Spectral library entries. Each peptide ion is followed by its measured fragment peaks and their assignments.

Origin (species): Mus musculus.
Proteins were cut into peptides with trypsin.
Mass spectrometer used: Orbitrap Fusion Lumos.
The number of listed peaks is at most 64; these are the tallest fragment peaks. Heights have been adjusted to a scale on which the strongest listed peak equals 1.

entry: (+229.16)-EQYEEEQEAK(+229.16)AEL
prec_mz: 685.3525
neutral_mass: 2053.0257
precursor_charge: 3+
Product m/z | RA | assignment
----- | ----- | -----
101.071 | 0.070 | Imm-Q
102.055 | 0.357 | Imm-E
136.076 | 0.141 | Imm-Y
149.045 | 0.135 | 
167.055 | 0.075 | 
173.092 | 0.085 | internal EA-CO
175.119 | 0.095 | 
178.326 | 0.083 | 
201.087 | 0.124 | internal EA
221.084 | 0.204 | 
225.043 | 0.200 | 
230.170 | 0.588 | whole tag
239.095 | 0.170 | 
240.098 | 0.219 | internal EQ-H2O
241.082 | 0.321 | internal EE-H2O
243.134 | 0.158 | y(2)-H2O
258.109 | 0.130 | internal EQ
259.093 | 0.172 | internal EE
285.010 | 0.098 | 
299.062 | 0.139 | 
313.244 | 0.071 | 
330.271 | 0.090 | 
341.018 | 0.174 | 
352.114 | 0.072 | 
355.070 | 0.391 | 
356.071 | 0.408 | 
359.029 | 0.908 | 
359.213 | 0.131 | b(1)
369.141 | 0.087 | 
376.276 | 0.139 | 
386.260 | 0.090 | 
390.193 | 0.081 | 
418.996 | 0.071 | 
419.996 | 0.108 | 
429.089 | 0.266 | 
429.303 | 0.246 | internal AK(+229.16)
430.090 | 0.481 | 
447.313 | 0.111 | 
456.339 | 0.125 | 
487.272 | 0.618 | b(2)
500.340 | 0.096 | internal AK(+229.16)A
558.345 | 0.308 | internal EAK(+229.16)
622.340 | 0.139 | a(3)
629.383 | 0.220 | internal EAK(+229.16)A
646.372 | 0.145 | 
646.706 | 0.191 | 
650.335 | 0.704 | b(3)
669.378 | 0.073 | 
689.440 | 0.329 | y(4)
740.414 | 0.075 | 
751.383 | 0.163 | a(4)
758.425 | 0.119 | 
760.477 | 0.501 | y(5)
779.378 | 1.000 | b(4)
847.936 | 0.140 | 
861.933 | 0.303 | b(10)(2+)
880.425 | 0.137 | a(5)
889.519 | 0.345 | y(6)
897.451 | 0.116 | b(11)(2+)
908.420 | 0.987 | b(5)
1009.469 | 0.115 | a(6)
1017.578 | 0.128 | y(7)
1037.463 | 0.520 | b(6)
1165.521 | 0.087 | b(7)
How sure: 0.99